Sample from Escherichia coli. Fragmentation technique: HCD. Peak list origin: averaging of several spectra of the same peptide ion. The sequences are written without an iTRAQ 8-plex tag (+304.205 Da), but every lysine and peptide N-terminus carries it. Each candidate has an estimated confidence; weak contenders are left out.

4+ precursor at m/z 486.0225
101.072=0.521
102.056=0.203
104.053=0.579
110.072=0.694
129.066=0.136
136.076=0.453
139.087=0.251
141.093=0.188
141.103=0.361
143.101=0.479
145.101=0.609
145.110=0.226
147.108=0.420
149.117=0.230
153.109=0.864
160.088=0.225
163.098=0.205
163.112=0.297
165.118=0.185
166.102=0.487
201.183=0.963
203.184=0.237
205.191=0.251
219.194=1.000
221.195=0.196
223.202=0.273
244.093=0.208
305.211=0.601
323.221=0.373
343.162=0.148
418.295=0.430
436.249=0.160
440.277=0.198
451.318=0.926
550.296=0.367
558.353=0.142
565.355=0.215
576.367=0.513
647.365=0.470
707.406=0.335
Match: LTGMVQDAQQNK (90%)
Mods: only the fixed ones
Monoisotopic mass: 1940.0611 Da
Matched intensity: 28%
Organism: Escherichia coli
Stretches of unproven order: T2-G3, V5-Q10
Marked peaks:
101.072 → imm(Q)
104.053 → imm(M)
305.211 → intact tag
343.162 → VQD internal
418.295 → b1
451.318 → y1
558.353 → b3-H2O
565.355 → y2
576.367 → b3
707.406 → b4